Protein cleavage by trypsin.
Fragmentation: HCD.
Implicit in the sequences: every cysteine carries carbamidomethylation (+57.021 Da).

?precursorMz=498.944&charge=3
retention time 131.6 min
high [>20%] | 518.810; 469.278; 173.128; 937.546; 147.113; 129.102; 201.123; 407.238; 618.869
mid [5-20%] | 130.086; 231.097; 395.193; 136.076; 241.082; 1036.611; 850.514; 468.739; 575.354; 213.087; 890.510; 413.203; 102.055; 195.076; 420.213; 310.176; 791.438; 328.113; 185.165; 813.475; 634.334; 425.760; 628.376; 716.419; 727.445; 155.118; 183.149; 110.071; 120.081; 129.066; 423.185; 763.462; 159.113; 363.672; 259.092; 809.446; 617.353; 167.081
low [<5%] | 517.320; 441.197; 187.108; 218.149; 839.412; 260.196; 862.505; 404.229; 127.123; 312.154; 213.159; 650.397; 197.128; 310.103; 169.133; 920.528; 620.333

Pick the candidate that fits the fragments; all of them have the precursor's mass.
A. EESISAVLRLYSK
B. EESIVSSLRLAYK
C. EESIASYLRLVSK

B, EESIVSSLRLAYK.

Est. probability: 0.99
Fragment annotation:
* 102.055 = a1
* 129.102 = y1-H2O
* 130.086 = y1-NH3
* 136.076 = immonium Y
* 147.113 = y1
* 159.113 = internal VS-CO
* 173.128 = internal SI-CO
* 185.165 = internal IV-CO
* 187.108 = internal VS
* 201.123 = internal SI
* 213.159 = internal IV
* 231.097 = a2
* 241.082 = b2-H2O
* 259.092 = b2
* 310.176 = y2
* 328.113 = b3-H2O
* 425.760 = y7 2+
* 441.197 = b4-H2O
* 469.278 = y8 2+
* 518.810 = y9 2+
* 575.354 = y10 2+
* 618.869 = y11 2+
* 650.397 = y5
* 850.514 = y7
* 920.528 = y8-NH3
* 937.546 = y8
* 1036.611 = y9